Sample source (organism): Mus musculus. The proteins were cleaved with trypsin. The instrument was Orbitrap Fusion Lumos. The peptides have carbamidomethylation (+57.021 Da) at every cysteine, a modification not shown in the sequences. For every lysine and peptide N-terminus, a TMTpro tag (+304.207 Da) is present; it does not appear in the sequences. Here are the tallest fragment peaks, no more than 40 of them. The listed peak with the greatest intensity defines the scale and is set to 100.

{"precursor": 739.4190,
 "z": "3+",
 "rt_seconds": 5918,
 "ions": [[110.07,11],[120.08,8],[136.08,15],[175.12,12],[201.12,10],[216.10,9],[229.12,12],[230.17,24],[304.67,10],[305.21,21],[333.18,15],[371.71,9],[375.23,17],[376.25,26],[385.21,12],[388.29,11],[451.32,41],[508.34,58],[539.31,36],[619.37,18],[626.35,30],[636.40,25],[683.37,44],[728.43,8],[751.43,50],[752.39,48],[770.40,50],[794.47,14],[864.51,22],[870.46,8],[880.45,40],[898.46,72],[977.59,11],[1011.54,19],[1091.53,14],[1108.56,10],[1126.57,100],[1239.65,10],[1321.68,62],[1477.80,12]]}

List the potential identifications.
AYSGSQIDILIDQGK, confident, 99%

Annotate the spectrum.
{"b8": 1126.57, "b6": 898.46, "y2": 508.34, "b5": 770.40, "y4": 751.43, "b5-H2O": 752.39, "b4": 683.37, "y1": 451.32, "b6-H2O": 880.45, "b2": 539.31, "b3": 626.35, "b1": 376.25, "y3": 636.40, "y5": 864.51, "cleaved tag": 305.21, "b7": 1011.54, "y3-NH3": 619.37, "immonium Y": 136.08, "internal ID": 229.12, "y6": 977.59, "internal ID-CO": 201.12, "b9": 1239.65, "b8-H2O": 1108.56, "internal SQ": 216.10, "a6": 870.46}

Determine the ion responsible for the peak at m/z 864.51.
m/z 864.51 is y5: the last 5 residues (IDQGK), charge 1+.